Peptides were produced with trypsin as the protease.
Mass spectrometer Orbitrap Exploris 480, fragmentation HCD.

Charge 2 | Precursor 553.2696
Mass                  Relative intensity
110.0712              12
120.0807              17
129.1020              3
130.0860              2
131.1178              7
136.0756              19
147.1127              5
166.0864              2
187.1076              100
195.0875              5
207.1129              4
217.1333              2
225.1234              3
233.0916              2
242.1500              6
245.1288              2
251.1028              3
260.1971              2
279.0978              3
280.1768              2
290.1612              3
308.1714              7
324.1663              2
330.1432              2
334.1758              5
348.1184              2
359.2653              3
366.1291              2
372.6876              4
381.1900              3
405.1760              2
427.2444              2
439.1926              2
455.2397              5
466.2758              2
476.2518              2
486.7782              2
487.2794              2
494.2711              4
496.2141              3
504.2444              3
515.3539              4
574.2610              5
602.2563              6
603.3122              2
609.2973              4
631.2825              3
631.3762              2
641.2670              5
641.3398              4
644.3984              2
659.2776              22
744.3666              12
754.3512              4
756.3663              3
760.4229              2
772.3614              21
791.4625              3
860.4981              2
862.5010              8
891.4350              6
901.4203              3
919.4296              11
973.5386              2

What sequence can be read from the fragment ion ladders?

Neutral precursor mass: 1104.525 Da, from m/z 553.2696 at charge 2+.

Start at 19.018 (water plus a proton) and follow the y series from the C-terminus:
y2 187.1076: +168.0898 = a gap that may be A + P (this step gives no order)
y3 334.1758: +147.0682 = F
y ion 641.3398: +307.1640 = a gap (residues unknown)
From the last y ion up to MH+: 464.19 = a gap (residues unknown)

b series, read from the N-terminus, beginning at a proton (1.007):
b2 279.0978: +278.0905 = a gap that may be D + Y, or F + M, or M + M(+15.99) (this step gives no order)
b3 366.1291: +87.0313 = S
b5 602.2563: +236.1272 = a gap that may be H + V (this step gives no order)
b6 659.2776: +57.0213 = G
b7 772.3614: +113.0838 = L/I
b8 919.4296: +147.0682 = F
The whole peptide (MH+ - H2O) lies 168.09 above the last b ion, matching a gap that may be A + P (this step gives no order)

Between the cleavages of b 366.1291 and y 641.3398, by the precursor mass: 99.07 = V
Between the cleavages of b 602.2563 and y 641.3398, by the precursor mass: 137.06 = H

The steps fix [gap 278.0905]SVHGLF[gap 168.0898], where a mass stands for residues that they leave open. Read L as L or I.

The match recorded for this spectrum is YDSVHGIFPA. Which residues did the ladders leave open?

Gap 278.0905 -> YD (278.090)
Gap 168.0898 -> PA (168.090)
Total: 1104.524 Da calculated, 1104.525 Da from the precursor.

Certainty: secure
Matched peaks:
y2: 187.1076
y3: 334.1758
y6: 641.3398
b2: 279.0978
b3: 366.1291
b5: 602.2563
b6: 659.2776
b6^2+: 330.1432
b7: 772.3614
b8: 919.4296
b3-H2O: 348.1184
b6-H2O: 641.2670
b7-H2O: 754.3512
b8-H2O: 901.4203
a2: 251.1028
a5: 574.2610
a6: 631.2825
a7: 744.3666
a8: 891.4350
internal HG: 195.0875
internal FP-CO: 217.1333
internal FP: 245.1288
internal HGI: 308.1714
internal SVH: 324.1663
internal SVHG: 381.1900
internal DSVH: 439.1926
internal HGIF: 455.2397
immonium H: 110.0712
immonium F: 120.0807
immonium Y: 136.0756